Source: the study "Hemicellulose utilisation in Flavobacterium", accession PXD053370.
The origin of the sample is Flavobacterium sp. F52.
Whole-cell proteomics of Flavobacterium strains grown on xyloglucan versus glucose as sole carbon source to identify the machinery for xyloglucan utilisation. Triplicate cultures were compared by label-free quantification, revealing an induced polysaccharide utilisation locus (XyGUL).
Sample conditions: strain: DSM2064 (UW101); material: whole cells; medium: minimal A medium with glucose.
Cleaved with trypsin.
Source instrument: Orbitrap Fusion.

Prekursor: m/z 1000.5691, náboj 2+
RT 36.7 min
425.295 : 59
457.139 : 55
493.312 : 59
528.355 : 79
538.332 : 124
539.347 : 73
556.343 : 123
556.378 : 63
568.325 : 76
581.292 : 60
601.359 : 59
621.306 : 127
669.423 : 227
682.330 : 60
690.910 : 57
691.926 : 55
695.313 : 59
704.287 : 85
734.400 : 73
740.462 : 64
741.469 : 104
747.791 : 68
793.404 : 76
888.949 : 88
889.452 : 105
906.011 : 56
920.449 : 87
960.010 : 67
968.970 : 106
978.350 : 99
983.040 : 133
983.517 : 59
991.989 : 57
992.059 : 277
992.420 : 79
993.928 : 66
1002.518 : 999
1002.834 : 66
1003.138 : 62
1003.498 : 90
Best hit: KLNTVIANADIIITTTGNK (confidence 60%) or none of these (confidence 40%)
Neutral mass: 1999.124 Da
Ions assigned:
mz,ion
992.059,precursor-NH3++
669.423,b6
538.332,b5-H2O
556.343,b5
568.325,b11-H2O++
734.400,y7
740.462,b7